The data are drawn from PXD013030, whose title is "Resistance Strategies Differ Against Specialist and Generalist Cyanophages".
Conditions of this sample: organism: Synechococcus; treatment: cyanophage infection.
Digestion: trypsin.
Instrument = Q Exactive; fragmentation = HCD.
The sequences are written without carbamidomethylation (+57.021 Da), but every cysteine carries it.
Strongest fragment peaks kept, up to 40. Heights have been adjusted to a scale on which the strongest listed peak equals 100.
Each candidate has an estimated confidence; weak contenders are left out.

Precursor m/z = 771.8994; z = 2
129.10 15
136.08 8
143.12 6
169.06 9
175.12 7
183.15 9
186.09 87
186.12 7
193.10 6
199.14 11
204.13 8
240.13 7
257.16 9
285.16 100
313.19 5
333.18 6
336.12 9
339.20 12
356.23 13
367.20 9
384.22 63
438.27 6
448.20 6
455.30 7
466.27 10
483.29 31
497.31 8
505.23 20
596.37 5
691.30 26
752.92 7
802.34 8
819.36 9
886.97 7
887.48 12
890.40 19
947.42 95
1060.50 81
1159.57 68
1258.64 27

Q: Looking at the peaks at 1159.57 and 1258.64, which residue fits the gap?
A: Between the peaks lies a gap of 99.07, matching valine (V), for which the residue mass is 99.07.

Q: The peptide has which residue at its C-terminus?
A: Lysine (K).

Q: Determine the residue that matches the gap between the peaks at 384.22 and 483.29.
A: Subtraction gives 99.07, which matches the residue mass of valine (V) (99.07).

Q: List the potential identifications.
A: ANVVVIGAQWGDEGK [99%]

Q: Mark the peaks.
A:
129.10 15 y_1-H2O
136.08 8 ?
143.12 6 ?
169.06 9 b_2-NH3
175.12 7 ?
183.15 9 ?
186.09 87 b_2
186.12 7 y_2-H2O
193.10 6 ?
199.14 11 internal VV
204.13 8 y_2
240.13 7 ?
257.16 9 a_3
285.16 100 b_3
313.19 5 internal NVV
333.18 6 y_3
336.12 9 ?
339.20 12 ?
356.23 13 a_4
367.20 9 b_4-NH3
384.22 63 b_4
438.27 6 ?
448.20 6 y_4
455.30 7 a_5
466.27 10 b_5-NH3
483.29 31 b_5
497.31 8 ?
505.23 20 y_5
596.37 5 ?
691.30 26 y_6
752.92 7 ?
802.34 8 y_7-NH3
819.36 9 y_7
886.97 7 ?
887.48 12 ?
890.40 19 y_8
947.42 95 y_9
1060.50 81 y_10
1159.57 68 y_11
1258.64 27 y_12

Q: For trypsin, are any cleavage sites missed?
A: It has none.